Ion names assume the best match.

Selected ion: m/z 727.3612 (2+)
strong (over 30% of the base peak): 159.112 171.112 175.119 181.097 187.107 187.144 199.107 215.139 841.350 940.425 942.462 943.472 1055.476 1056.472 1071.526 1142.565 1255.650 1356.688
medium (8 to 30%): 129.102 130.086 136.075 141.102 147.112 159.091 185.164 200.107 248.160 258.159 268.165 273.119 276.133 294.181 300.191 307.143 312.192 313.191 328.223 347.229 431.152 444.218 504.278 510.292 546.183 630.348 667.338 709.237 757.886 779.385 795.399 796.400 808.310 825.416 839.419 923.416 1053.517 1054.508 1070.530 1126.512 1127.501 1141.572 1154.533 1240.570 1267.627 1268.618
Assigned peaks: 147.112: y1 | 248.160: y2 | 347.229: y3 | 510.292: y4 | 825.416: y6 | 1055.476: y8 | 1154.533: y9 | 1267.627: y10 | 187.107: b2 | 300.191: b3 | 129.102: y1-H2O | 130.086: y1-NH3 | 923.416: y7-NH3 | 159.112: a2 | 431.152: internal DWE | 546.183: internal DDWE | 136.075: immonium Y | 159.091: immonium W | 1056.472: y8 isotope
Peptide: SVLVDDWEYVTK [99%]
Calculated monoisotopic mass: 1452.7137 Da; Bond coverage: 8 of 11; Source protein: Chromatin modification-related protein EAF3 (EAF3, Q12432); Location: 230-241; Species: Saccharomyces cerevisiae; Stretches of unproven order: S1-V2, W7-E8

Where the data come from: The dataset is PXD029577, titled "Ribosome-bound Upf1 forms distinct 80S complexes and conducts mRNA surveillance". Species of origin: Saccharomyces cerevisiae. Sample details: method: Orbitrap Fusion Lumos, C-terminal FLAG tag dataset. The peptides come from proteins digested with trypsin.